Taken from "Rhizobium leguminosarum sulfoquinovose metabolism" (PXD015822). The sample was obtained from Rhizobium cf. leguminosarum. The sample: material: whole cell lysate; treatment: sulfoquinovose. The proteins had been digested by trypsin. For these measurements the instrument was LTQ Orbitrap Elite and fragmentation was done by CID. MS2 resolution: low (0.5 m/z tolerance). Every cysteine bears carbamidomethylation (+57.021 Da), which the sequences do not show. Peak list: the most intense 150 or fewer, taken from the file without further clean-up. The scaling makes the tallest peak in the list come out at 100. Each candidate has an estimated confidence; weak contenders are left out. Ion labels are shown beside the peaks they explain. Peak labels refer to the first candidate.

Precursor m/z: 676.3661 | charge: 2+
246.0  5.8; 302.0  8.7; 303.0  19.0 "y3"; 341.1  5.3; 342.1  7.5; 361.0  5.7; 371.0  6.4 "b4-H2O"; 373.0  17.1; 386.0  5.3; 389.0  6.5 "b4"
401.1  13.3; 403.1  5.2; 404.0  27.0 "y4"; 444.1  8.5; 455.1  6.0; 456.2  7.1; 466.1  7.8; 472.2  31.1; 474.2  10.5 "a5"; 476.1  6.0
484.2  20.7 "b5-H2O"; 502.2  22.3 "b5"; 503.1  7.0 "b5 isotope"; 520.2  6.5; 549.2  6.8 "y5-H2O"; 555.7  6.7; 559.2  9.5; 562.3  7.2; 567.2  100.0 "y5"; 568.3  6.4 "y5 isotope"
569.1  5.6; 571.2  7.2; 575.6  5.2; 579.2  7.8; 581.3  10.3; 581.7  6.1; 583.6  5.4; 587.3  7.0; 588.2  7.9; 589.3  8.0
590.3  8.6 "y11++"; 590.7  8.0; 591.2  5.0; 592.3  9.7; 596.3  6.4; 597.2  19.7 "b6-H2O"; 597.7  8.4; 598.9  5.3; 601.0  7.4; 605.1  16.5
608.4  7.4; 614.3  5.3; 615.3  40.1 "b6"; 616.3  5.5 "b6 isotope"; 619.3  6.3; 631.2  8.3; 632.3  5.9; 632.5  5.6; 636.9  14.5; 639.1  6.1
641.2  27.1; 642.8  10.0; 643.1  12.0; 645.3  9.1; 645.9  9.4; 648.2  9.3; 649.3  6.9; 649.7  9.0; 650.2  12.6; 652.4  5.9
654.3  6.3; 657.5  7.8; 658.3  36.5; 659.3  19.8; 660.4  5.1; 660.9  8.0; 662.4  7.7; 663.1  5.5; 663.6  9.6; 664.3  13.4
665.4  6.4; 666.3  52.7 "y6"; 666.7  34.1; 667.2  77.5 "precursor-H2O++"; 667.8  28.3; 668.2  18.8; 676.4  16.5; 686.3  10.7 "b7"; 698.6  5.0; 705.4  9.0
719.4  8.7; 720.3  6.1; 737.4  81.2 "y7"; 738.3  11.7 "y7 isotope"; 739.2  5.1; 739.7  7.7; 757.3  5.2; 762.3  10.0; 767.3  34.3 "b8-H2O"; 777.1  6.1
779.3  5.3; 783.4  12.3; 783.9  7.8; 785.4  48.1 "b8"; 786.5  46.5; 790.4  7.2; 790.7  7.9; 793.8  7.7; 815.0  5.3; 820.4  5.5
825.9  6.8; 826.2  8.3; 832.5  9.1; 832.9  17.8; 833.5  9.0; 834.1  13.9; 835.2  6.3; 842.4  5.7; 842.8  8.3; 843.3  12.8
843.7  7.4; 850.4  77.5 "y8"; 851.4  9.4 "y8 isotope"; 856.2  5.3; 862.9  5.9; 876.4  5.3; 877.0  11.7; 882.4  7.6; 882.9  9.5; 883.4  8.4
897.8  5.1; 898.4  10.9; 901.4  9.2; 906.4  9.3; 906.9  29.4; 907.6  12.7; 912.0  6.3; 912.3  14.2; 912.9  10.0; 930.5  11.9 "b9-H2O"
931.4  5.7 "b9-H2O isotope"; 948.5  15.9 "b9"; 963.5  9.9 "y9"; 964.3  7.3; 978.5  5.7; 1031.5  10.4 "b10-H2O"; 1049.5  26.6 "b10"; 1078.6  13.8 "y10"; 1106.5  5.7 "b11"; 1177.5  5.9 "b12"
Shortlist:
1) TATDILAVYTGAR	99%
PTMs: none
Formula: C59H98N16O20
Calculated monoisotopic mass: 1350.7143 Da
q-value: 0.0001
Measured neutral mass: 1350.718 Da